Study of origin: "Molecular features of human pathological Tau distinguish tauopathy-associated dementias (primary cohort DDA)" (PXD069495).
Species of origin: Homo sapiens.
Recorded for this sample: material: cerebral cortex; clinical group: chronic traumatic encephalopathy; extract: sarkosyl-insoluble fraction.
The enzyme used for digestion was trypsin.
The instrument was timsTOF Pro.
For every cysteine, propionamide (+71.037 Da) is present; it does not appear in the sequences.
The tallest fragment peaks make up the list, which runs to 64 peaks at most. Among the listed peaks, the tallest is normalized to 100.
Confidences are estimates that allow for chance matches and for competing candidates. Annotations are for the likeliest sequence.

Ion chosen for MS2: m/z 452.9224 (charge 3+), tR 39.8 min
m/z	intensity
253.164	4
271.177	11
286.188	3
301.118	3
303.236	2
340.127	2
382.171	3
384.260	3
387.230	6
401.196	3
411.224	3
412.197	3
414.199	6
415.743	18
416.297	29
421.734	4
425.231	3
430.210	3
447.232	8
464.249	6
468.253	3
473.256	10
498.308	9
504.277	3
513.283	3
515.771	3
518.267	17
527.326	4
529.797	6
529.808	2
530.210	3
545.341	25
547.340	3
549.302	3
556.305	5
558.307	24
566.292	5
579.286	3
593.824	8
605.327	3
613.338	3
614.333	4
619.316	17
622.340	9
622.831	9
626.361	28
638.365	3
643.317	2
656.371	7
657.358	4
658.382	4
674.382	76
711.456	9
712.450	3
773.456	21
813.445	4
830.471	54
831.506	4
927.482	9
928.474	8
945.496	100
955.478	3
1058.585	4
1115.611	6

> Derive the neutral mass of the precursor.
1355.745 Da, the result of (m/z minus 1.00728) times 3.

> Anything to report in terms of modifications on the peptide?
No, nothing to report.

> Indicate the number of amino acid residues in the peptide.
13 residues long.

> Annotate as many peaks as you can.
286.19 y2-NH3 | 387.23 y6++ | 415.74 y7++ | 416.30 y3 | 464.25 y8-H2O++ | 473.26 y8++ | 527.33 y4-H2O | 529.80 y9++ | 545.34 y4 | 549.30 y10-H2O++ | 558.31 y10++ | 566.29 b7-H2O | 593.82 y11++ | 613.34 y12-H2O++ | 622.34 y12++ | 656.37 y5-H2O | 657.36 y5-NH3 | 674.38 y5 | 773.46 y6 | 813.45 y7-NH3 | 830.47 y7 | 927.48 y8-H2O | 928.47 y8-NH3 | 945.50 y8 | 1058.59 y9 | 1115.61 y10

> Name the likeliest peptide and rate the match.
LGAGIDGVEEIKR
Conf.: very high
Runners-up: n/a
Probable second peptide in the scan: LRLDQLTANSAR [z=3] - 447.23 y4 | 498.31 b4 | 518.27 y5 | 619.32 y6 | 626.36 b5